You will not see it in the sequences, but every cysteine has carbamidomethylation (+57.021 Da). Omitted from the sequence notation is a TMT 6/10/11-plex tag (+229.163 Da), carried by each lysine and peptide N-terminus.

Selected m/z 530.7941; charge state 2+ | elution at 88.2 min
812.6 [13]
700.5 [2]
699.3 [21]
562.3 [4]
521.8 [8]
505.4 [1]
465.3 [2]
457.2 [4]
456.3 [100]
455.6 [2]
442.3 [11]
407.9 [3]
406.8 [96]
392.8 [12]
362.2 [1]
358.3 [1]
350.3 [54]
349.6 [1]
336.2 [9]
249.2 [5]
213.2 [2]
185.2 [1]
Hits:
- QFGHIVM (99%)
Modifications: only the fixed ones | Molecular formula: C46[13C]4H78N11[15N]O11S | Calculated monoisotopic mass: 1059.5738 Da | Precursor mass error: -0.2 ppm | Intensity explained: 87% | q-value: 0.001 | From protein: 40S ribosomal protein S15a (PAPYR_7489, A0ABQ8UJZ8) | Observed mass: 1059.574 Da | Peptide ends: one end was not made by the enzyme | Residues whose order the peaks leave open: none
Marked peaks:
249.2 → y2
362.2 → y3
358.3 → b1
505.4 → b2
562.3 → b3
699.3 → b4
350.3 → b4 2+
812.6 → b5
406.8 → b5 2+
456.3 → b6 2+
521.8 → precursor-H2O 2+
700.5 → b4 M+1

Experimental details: The sample under study is from Paratrimastix pyriformis. Experimental condition: material: cells; tmt channels: differential centrifugation subcellular fractions (LOPIT). Cleaved with trypsin. Acquired on Orbitrap Fusion with CID. MS2 resolution: low (0.5 m/z tolerance).